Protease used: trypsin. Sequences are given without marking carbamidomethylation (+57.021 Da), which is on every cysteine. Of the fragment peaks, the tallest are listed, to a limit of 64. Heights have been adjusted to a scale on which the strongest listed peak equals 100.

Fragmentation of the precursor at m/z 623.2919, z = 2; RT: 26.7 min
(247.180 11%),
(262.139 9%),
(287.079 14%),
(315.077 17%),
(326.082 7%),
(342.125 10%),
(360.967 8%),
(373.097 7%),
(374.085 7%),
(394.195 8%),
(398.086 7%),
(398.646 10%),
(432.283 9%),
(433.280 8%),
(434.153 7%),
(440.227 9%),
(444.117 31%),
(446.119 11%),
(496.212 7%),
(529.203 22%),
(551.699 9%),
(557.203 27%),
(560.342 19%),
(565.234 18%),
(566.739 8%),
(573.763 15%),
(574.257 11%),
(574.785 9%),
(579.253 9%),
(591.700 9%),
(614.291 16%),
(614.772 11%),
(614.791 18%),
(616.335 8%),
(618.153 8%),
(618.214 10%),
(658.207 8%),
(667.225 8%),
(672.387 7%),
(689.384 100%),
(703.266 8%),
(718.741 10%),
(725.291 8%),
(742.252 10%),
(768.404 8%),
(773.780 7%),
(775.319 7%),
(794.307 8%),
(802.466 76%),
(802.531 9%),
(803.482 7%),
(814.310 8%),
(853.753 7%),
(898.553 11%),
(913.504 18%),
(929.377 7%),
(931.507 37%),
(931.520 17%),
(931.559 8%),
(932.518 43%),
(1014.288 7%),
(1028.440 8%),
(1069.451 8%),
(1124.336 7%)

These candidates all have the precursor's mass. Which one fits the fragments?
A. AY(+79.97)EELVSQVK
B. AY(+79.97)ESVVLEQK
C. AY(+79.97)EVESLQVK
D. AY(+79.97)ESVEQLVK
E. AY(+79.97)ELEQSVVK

E, that is, AY(+79.97)ELEQSVVK.

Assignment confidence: 99%
Fragment matches: y4 at 432.283 | y5 at 560.342 | y6 at 689.384 | y7 at 802.466 | y8 at 931.507 | b2 at 315.077 | b3 at 444.117 | b4 at 557.203 | b6 at 814.310 | y8-H2O at 913.504 | a2 at 287.079 | parent-H2O^2+ at 614.291 | parent-NH3^2+ at 614.772 | parent-H2O^2+ isotope at 614.791 | y8 isotope at 932.518